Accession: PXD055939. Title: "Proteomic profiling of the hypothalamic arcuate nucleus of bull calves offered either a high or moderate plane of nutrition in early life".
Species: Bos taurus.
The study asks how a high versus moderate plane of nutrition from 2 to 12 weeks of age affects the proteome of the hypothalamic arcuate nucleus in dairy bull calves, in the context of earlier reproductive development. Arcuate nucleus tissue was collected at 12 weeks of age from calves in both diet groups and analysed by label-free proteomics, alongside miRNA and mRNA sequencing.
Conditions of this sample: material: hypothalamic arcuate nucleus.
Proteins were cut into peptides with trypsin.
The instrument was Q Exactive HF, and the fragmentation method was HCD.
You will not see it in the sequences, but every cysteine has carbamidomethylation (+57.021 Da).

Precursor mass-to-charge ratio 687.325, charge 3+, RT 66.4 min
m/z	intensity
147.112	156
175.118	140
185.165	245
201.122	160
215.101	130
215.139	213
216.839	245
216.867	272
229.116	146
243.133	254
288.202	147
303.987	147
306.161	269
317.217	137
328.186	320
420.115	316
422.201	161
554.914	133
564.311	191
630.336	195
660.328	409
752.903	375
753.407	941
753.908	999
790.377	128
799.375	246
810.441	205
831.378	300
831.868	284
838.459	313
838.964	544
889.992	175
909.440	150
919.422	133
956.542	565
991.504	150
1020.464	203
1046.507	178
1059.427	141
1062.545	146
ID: VLDAPGGGSM[+15.9949]LVM[+15.9949]EHLDMR (55%) / something else (45%)
Observed mass: 2058.953 Da
Annotation: 328.19 b3 | 831.38 y15++ | 306.16 y2 | 799.38 y15-CH4SO++ | 185.17 a2 | 175.12 y1